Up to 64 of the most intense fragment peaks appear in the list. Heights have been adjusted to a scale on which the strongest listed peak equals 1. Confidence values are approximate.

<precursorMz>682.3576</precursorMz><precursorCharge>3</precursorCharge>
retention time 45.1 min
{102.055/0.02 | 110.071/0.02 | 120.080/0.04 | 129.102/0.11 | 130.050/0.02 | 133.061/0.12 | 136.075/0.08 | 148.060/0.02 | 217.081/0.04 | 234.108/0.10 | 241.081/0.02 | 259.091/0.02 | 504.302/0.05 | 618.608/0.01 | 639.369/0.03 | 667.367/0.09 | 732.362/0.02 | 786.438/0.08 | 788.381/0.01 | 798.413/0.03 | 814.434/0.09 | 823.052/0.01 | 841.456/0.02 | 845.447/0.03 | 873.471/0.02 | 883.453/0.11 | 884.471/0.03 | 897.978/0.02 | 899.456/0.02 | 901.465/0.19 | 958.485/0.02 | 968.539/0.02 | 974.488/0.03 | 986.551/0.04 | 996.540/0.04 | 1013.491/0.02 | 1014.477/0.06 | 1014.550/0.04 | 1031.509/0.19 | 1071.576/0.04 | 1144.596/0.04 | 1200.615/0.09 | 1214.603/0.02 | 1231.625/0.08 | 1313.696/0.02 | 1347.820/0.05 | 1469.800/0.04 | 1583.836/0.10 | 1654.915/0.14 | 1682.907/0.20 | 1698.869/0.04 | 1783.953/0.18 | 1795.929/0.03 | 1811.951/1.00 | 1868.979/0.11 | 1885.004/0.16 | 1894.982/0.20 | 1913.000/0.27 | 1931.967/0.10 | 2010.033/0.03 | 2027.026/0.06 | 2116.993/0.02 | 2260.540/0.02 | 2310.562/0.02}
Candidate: IPRHYFSLGEIRNVETN
Assignment confidence: 99%
Next best: none
Molecular formula: C91H141N27O27
Share of listed intensity explained: 86%
Bond coverage: 14 of 16
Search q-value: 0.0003
Source protein: Polypeptide N-acetylgalactosaminyltransferase 1 (GALNT1, Q07537)
Residues: 424-440
Species: Bos taurus
Precursor neutral mass: 2044.051 Da
Order taken from the database: P2-H4
Assigned peaks: imm(E) = 102.055 | imm(H) = 110.071 | imm(F) = 120.080 | y_1 = 133.061 | imm(Y) = 136.075 | y_2-NH3 = 217.081 | y_2 = 234.108 | b_4 = 504.302 | a_5 = 639.369 | b_5 = 667.367 | y_6 = 732.362 | a_6 = 786.438 | int(PRHYFS) = 788.381 | b_6 = 814.434 | y_7 = 845.447 | a_7 = 873.471 | b_7-H2O = 883.453 | b_7 = 901.465 | y_8 = 974.488 | a_8 = 986.551 | b_8-H2O = 996.540 | y_9-H2O = 1013.491 | y_9-NH3 = 1014.477 | b_8 = 1014.550 | y_9 = 1031.509 | b_9 = 1071.576 | y_10 = 1144.596 | b_10 = 1200.615 | y_11-NH3 = 1214.603 | y_11 = 1231.625 | b_11 = 1313.696 | b_12 = 1469.800 | b_13 = 1583.836 | a_14 = 1654.915 | b_14 = 1682.907 | a_15 = 1783.953 | b_15 = 1811.951 | a_16 = 1885.004 | b_16-H2O = 1894.982 | b_16 = 1913.000 | y_16 = 1931.967

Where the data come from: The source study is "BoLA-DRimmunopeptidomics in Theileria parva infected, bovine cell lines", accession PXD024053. Biological source: Bos taurus. Data were acquired on peptides that had not been treated with a protease.